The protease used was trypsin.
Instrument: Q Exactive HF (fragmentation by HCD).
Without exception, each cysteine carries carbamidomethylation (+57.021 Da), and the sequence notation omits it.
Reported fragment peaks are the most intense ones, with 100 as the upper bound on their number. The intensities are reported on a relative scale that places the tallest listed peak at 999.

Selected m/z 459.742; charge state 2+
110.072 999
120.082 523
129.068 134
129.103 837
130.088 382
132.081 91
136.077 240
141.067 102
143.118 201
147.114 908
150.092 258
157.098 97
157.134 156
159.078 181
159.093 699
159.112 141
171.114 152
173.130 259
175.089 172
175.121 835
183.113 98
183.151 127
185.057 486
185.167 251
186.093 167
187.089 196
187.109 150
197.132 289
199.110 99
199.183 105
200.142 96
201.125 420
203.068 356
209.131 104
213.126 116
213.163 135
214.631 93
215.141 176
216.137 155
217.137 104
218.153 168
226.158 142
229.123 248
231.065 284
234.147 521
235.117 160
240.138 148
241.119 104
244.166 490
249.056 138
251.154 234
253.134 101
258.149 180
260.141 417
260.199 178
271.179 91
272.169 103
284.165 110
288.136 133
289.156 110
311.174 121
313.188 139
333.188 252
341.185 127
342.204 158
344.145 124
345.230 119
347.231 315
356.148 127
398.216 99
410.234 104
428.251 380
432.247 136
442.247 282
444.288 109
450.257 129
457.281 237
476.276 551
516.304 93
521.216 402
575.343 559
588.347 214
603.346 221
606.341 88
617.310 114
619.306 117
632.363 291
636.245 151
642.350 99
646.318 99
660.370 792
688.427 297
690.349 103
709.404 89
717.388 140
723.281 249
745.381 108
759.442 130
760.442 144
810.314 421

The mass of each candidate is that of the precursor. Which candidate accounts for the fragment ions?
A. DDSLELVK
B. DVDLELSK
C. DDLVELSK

Answer C: DDLVELSK. The b and y ion matches total 3 for A, 4 for B and 8 for C.

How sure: 99%
Annotated peaks: y1-H2O at 129.103 | y1-NH3 at 130.088 | y1 at 147.114 | a2 at 203.068 | y2-H2O at 216.137 | b2 at 231.065 | y2 at 234.147 | b3 at 344.145 | y3 at 347.231 | y4 at 476.276 | y5 at 575.343 | y6 at 688.427